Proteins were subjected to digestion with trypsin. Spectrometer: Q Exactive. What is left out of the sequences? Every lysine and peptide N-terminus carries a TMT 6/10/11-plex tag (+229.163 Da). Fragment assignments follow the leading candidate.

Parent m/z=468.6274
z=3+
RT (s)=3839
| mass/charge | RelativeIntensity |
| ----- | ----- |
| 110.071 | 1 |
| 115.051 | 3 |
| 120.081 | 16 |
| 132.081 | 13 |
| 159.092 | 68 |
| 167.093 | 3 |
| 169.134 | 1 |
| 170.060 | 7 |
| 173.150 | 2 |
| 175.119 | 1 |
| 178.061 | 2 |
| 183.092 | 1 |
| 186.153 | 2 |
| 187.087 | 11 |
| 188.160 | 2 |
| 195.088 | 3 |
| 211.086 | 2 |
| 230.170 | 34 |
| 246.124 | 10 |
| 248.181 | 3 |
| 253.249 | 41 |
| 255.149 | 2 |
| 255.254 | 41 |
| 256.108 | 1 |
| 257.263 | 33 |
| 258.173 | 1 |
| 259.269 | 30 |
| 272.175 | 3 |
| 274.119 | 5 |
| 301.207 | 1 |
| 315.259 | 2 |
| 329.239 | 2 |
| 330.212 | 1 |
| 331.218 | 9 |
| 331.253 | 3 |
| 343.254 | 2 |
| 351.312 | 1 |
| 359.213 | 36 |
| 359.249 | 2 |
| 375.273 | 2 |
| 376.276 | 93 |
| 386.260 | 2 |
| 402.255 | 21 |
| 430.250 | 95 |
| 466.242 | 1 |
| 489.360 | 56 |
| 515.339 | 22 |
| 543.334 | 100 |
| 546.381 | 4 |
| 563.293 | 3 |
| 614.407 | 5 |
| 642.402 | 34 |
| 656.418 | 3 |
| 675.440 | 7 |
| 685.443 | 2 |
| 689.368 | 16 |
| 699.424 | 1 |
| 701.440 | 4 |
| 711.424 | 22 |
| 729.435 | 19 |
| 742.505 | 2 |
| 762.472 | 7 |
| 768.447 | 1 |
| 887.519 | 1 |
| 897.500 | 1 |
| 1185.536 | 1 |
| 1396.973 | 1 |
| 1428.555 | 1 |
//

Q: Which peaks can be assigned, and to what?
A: {"376.276": "y1", "489.360": "y2", "675.440": "y3", "762.472": "y4", "359.213": "b1", "430.250": "b2", "543.334": "b3", "642.402": "b4", "729.435": "b5", "359.249": "y1-NH3", "711.424": "b5-H2O", "897.500": "b6-H2O", "331.218": "a1", "402.255": "a2", "515.339": "a3", "614.407": "a4", "701.440": "a5", "246.124": "internal SW-CO", "256.108": "internal SW-H2O", "274.119": "internal SW", "159.092": "imm(W)", "230.170": "intact tag"}

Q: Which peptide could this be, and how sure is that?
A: EAIVSWIK
Estimated confidence: confident
Alternative assignments: none